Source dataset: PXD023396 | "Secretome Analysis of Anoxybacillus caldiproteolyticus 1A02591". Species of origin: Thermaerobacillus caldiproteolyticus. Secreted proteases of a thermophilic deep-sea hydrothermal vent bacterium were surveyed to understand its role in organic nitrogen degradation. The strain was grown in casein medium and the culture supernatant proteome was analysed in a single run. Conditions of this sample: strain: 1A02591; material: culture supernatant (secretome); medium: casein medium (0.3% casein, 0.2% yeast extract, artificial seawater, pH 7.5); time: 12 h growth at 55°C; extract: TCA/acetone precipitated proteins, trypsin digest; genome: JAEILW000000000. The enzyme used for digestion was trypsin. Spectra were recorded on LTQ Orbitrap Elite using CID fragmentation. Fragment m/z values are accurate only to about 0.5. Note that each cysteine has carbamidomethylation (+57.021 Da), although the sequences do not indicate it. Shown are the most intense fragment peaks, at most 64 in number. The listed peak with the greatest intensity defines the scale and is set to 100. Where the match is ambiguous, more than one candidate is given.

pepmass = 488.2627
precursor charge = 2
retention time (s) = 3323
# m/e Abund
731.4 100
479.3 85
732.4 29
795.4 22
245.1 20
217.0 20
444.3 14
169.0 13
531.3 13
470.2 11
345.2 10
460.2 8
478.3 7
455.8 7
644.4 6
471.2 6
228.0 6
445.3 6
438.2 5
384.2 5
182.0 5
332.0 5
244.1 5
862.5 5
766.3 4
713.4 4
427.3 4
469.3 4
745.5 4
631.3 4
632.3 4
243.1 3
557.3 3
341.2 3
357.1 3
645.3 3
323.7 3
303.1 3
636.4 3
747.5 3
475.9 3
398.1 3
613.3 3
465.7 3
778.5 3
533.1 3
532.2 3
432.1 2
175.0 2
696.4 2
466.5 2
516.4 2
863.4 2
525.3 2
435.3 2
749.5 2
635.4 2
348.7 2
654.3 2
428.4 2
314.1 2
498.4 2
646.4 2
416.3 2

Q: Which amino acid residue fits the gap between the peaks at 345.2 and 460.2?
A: For a gap of 115.0, the match is aspartate (D), with residue mass 115.0.

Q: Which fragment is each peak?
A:
- a2+, 217.0
- b2+, 245.1
- y3+, 345.2
- b4-H2O+, 427.3
- b4+, 445.3
- y4+, 460.2
- precursor-H2O++, 479.3
- y5+, 531.3
- y5+ isotope, 532.2
- b6-H2O+, 613.3
- b6+, 631.3
- y6+, 644.4
- y6+ isotope, 645.3
- y7-H2O+, 713.4
- y7+, 731.4
- y7+ isotope, 732.4
- y8+, 862.5
- y8+ isotope, 863.4

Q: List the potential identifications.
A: {"IMSLADPTK": 0.98}